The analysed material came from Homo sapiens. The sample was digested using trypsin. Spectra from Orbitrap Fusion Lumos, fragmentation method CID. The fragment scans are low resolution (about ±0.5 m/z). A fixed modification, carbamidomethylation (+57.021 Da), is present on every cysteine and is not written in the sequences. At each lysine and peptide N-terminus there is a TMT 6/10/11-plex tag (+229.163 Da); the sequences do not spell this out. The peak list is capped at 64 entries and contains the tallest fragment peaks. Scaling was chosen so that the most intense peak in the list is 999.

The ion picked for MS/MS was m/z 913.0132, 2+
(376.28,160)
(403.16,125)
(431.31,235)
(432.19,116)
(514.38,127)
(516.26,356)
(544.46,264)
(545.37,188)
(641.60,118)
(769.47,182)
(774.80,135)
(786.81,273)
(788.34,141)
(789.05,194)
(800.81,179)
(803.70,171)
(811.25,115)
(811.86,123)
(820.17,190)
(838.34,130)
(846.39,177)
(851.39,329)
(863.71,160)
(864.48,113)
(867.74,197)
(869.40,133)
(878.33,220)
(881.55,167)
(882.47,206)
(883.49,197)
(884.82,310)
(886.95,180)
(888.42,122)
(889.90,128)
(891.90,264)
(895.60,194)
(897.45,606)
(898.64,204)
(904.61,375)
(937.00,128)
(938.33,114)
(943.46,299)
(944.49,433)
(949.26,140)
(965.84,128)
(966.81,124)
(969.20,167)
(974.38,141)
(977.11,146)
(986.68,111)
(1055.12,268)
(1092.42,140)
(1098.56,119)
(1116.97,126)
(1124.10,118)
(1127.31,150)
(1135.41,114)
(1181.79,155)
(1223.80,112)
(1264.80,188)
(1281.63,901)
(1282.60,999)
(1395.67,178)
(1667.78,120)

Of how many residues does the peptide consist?
The peptide is 14 residues long.

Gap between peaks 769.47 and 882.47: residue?
Here the gap is 113.00, a match for leucine or isoleucine (L/I) with its residue mass of 113.08.

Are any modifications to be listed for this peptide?
Modifications to report: none.

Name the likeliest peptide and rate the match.
NSLPQIPMLNLEAR, very strong

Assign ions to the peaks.
a2 (403.16); b2 (431.31); a3 (516.26); b3 (544.46); y11++ or b4 (641.60); b5 (769.47); y7 (846.39); b6 (882.47); y8 (943.46); b9 (1223.80); y11 (1281.63)

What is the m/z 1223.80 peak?
The peak at m/z 1223.80 is b9: the first 9 residues (NSLPQIPML), charge 1+.